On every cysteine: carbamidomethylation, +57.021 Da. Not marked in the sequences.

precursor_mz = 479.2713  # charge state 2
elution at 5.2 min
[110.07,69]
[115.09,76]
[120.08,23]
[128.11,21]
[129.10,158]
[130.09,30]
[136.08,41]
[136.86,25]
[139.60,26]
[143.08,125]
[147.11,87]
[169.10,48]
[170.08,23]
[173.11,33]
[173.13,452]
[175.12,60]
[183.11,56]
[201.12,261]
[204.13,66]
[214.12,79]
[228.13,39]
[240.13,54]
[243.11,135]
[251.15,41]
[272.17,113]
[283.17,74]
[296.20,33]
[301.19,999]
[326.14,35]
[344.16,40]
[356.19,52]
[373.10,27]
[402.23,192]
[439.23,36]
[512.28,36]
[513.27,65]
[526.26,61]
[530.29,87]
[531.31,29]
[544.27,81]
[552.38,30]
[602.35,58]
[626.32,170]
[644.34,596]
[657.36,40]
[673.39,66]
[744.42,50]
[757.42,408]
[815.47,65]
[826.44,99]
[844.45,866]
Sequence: ISINQTPGK
ID confidence: 99%
Next best: n/a
Mods: none | Chemical formula: C41H72N12O14 | Calculated mass: 956.5291 Da | Matched intensity: 79% | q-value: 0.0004 | Measured neutral mass: 956.528 Da
Interpreted peaks: y1 = 147.11, y2 = 204.13, y3 = 301.19, y4 = 402.23, y5 = 530.29, y6 = 644.34, y7 = 757.42, y8 = 844.45, b2 = 201.12, b6 = 657.36, y1-H2O = 129.10, y1-NH3 = 130.09, y3-H2O = 283.17, y5-H2O = 512.28, y5-NH3 = 513.27, y6-H2O = 626.32, y8-H2O = 826.44, b2-H2O = 183.11, b3-H2O = 296.20, a2 = 173.13, int(IN) = 228.13, int(NQ) = 243.11, int(NQT-H2O) = 326.14, int(NQT) = 344.16, int(INQ) = 356.19

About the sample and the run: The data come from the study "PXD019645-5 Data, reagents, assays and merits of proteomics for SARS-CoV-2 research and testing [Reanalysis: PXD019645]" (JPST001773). The peptides result from digestion with trypsin. The instrument was Orbitrap Fusion Lumos.